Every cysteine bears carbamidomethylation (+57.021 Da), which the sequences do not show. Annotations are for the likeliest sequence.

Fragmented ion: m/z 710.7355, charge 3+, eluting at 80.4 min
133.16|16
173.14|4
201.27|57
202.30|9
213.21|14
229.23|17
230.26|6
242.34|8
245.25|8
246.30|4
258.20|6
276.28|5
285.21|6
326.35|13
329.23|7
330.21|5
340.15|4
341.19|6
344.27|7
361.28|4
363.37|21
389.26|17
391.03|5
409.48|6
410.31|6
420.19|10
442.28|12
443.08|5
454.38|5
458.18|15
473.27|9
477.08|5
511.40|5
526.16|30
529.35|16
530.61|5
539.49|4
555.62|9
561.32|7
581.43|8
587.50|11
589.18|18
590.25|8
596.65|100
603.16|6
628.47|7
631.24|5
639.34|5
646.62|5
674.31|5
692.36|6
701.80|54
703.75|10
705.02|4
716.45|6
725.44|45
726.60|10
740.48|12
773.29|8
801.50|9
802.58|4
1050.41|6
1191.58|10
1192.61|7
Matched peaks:
m/z 173.14: a2
m/z 201.27: b2
m/z 329.23: b3
m/z 344.27: y3-NH3
m/z 361.28: y3
m/z 363.37: y7++
m/z 442.28: b4
m/z 443.08: b4 iso1
m/z 458.18: y4
m/z 511.40: y5-H2O
m/z 526.16: y10++
m/z 529.35: y5
m/z 628.47: y6
m/z 646.62: y12++
m/z 703.75: b13++
m/z 725.44: y7
m/z 726.60: y7 iso1
m/z 740.48: b7
m/z 801.50: b15++
Call: SLQLINAVLQPDLPVAPEGR (confident)
Formula: C95H160N26O29 | Calculated monoisotopic mass: 2129.1845 Da | Precursor error: +0.1 ppm | Explained intensity: 37% | Cleavages seen: 11 of 19 | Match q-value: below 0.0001 | Measured neutral mass: 2129.185 Da | Order not shown by the fragments: S1-L2, I5-A7, L9-Q10, P11-L13, E18-R20

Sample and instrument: Sample source (organism): Mus musculus. Sample conditions: material: retina; genotype: RhoP23H/WT heterozygous; health: retinitis pigmentosa model (autosomal dominant). For digestion, trypsin was used. How were the spectra acquired? On Orbitrap Fusion Lumos, using HCD. Fragment m/z values are accurate only to about 0.5.